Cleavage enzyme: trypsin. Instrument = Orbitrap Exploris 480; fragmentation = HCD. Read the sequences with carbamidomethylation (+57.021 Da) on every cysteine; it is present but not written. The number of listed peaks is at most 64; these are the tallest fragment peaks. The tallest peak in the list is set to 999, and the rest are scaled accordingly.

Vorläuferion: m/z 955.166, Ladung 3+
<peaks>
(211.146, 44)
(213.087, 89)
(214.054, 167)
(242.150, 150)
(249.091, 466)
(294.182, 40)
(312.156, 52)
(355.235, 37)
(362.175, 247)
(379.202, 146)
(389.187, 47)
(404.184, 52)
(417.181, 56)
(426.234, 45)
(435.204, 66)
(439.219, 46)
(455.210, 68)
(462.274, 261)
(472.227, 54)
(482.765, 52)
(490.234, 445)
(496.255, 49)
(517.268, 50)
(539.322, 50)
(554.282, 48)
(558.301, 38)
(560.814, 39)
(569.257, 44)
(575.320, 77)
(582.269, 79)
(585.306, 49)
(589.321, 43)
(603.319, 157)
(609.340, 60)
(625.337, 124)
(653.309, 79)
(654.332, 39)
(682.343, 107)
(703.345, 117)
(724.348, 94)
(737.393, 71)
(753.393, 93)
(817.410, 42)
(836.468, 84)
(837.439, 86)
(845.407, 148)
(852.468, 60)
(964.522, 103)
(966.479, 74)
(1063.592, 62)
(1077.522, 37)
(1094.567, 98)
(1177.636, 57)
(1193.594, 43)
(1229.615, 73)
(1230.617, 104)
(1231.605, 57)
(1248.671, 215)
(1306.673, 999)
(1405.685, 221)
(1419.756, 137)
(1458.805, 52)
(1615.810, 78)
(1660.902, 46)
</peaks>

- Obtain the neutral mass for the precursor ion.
  Take the m/z, subtract 1.00728, multiply what remains by 3, and you get 2862.476 Da.

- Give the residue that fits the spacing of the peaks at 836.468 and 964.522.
  The gap comes to 128.054. The residue that fits is glutamine (Q), residue mass 128.059.

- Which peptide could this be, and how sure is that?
  1. STGLHIQVQVGGAPLPDVQELAAFCQK (high)

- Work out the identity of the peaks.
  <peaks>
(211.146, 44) [unknown]
(213.087, 89) [unknown]
(214.054, 167) [unknown]
(242.150, 150) [unknown]
(249.091, 466) [unknown]
(294.182, 40) [unknown]
(312.156, 52) [int PDV]
(355.235, 37) [unknown]
(362.175, 247) [unknown]
(379.202, 146) [unknown]
(389.187, 47) [unknown]
(404.184, 52) [unknown]
(417.181, 56) [unknown]
(426.234, 45) [unknown]
(435.204, 66) [y3]
(439.219, 46) [unknown]
(455.210, 68) [unknown]
(462.274, 261) [unknown]
(472.227, 54) [unknown]
(482.765, 52) [b9^2]
(490.234, 445) [unknown]
(496.255, 49) [b5]
(517.268, 50) [unknown]
(539.322, 50) [unknown]
(554.282, 48) [unknown]
(558.301, 38) [unknown]
(560.814, 39) [b11^2]
(569.257, 44) [int PDVQE]
(575.320, 77) [unknown]
(582.269, 79) [y4]
(585.306, 49) [unknown]
(589.321, 43) [b12^2]
(603.319, 157) [unknown]
(609.340, 60) [b6]
(625.337, 124) [unknown]
(653.309, 79) [y5]
(654.332, 39) [unknown]
(682.343, 107) [int PDVQEL]
(703.345, 117) [y12^2]
(724.348, 94) [y6]
(737.393, 71) [b7]
(753.393, 93) [unknown]
(817.410, 42) [unknown]
(836.468, 84) [b8]
(837.439, 86) [y7]
(845.407, 148) [unknown]
(852.468, 60) [unknown]
(964.522, 103) [b9]
(966.479, 74) [y8]
(1063.592, 62) [b10]
(1077.522, 37) [y9-NH3]
(1094.567, 98) [unknown]
(1177.636, 57) [b12]
(1193.594, 43) [y10]
(1229.615, 73) [unknown]
(1230.617, 104) [unknown]
(1231.605, 57) [unknown]
(1248.671, 215) [b13]
(1306.673, 999) [unknown]
(1405.685, 221) [y12]
(1419.756, 137) [unknown]
(1458.805, 52) [b15]
(1615.810, 78) [y14]
(1660.902, 46) [unknown]
</peaks>

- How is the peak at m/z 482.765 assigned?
  The ion b9^2 accounts for m/z 482.765: the first 9 residues (STGLHIQVQ), charge 2+.

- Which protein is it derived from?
  N-acetylneuraminate lyase (A0A8R2AK68), residues 241 to 267 (not unique: other genes encoding it, 1).

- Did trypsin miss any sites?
  The peptide contains none.